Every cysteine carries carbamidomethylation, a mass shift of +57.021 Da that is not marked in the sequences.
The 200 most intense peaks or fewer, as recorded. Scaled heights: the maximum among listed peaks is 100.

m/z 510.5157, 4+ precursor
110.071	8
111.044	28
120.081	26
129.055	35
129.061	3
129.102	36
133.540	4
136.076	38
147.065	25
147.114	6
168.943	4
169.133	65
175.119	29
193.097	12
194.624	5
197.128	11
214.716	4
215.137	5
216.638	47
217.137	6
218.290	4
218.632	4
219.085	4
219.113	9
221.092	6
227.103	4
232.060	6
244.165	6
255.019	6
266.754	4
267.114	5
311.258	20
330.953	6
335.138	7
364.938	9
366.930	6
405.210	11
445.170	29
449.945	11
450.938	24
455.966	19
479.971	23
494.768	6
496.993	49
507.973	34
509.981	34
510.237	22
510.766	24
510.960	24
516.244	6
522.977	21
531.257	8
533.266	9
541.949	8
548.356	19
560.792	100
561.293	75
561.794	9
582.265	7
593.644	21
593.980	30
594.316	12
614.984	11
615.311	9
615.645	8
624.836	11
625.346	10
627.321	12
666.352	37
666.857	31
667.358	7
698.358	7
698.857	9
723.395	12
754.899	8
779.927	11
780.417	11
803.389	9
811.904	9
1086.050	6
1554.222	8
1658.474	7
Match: PVGYNLM(ox)KPFLSEDTRR
Confidence: confident, 99%
Formula: C90H143N25O27S | Calculated monoisotopic mass: 2038.0306 Da | Matched intensity: 34% | Backbone bonds with an ion: 7 of 16 | Protein's organism: Homo sapiens | Neutral mass: 2038.034 Da | Residues the ladder does not order: P1-V2, G3-N5, P9-D14, T15-R16
Labelled peaks:
y1 175.119
y3²⁺ 216.638
y9²⁺ 560.792
y10²⁺ 624.836
y11²⁺ 698.358
y12²⁺ 754.899
y15³⁺ 614.984
b2 197.128
b5 531.257
b6-NH3 627.321
a2 169.133
Imm-F 120.081
Imm-Y 136.076
y3²⁺ 13C 217.137
y9²⁺ 13C 561.293
y9²⁺ 13C2 561.794
y11²⁺ 13C 698.857

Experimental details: Organism of origin: Homo sapiens. The fragments were produced by HCD.